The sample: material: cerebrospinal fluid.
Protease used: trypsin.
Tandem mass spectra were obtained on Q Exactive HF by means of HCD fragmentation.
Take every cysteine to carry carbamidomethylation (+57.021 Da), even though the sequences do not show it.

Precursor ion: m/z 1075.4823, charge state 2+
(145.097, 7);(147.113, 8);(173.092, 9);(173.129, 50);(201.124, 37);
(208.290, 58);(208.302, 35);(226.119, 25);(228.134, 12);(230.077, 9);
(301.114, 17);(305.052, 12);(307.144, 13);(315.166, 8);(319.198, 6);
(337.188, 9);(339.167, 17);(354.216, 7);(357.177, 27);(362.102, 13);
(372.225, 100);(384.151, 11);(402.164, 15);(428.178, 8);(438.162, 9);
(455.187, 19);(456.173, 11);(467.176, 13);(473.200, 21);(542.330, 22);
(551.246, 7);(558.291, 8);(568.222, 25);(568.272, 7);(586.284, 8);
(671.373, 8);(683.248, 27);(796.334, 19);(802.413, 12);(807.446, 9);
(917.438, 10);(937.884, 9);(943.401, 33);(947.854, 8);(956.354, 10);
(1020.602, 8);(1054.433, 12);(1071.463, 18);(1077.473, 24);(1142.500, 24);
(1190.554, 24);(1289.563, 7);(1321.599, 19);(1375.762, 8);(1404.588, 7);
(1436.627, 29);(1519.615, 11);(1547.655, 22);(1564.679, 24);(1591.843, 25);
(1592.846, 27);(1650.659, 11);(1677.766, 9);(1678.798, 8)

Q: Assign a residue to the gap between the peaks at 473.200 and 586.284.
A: Here the gap is 113.084, a match for leucine or isoleucine (L/I) with its residue mass of 113.084.

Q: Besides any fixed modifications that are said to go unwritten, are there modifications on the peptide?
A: No, nothing to report.

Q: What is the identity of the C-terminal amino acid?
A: Lysine, symbol K.

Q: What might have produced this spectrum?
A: TANDAIQDMLCDMEGLPQK
Est. probability: 99%
Not ruled out: n/a

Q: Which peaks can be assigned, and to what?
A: 145.097 -> a2, 147.113 -> y1, 173.092 -> b2, 226.119 -> int(PQ), 230.077 -> int(ND), 301.114 -> int(AND), 354.216 -> y3-18, 357.177 -> int(IQD), 372.225 -> y3, 384.151 -> b4-18, 402.164 -> b4, 455.187 -> b5-18, 456.173 -> b5-17, 473.200 -> b5, 542.330 -> y5, 558.291 -> a6, 568.272 -> b6-18, 586.284 -> b6, 671.373 -> y6, 802.413 -> y7, 917.438 -> y8, 1077.473 -> y9, 1190.554 -> y10, 1321.599 -> y11, 1436.627 -> y12, 1547.655 -> y13-17, 1564.679 -> y13, 1677.766 -> y14

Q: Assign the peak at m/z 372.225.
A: Assignment for m/z 372.225: y3, i.e. the last 3 residues (PQK), charge 1+.

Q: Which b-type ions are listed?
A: b2, b4, b5 and b6.

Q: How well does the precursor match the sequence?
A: The calculated m/z equals 1075.4818; accordingly, the error equals +0.5 ppm.

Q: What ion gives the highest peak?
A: That peak, m/z 372.225, is y3: the last 3 residues (PQK), charge 1+.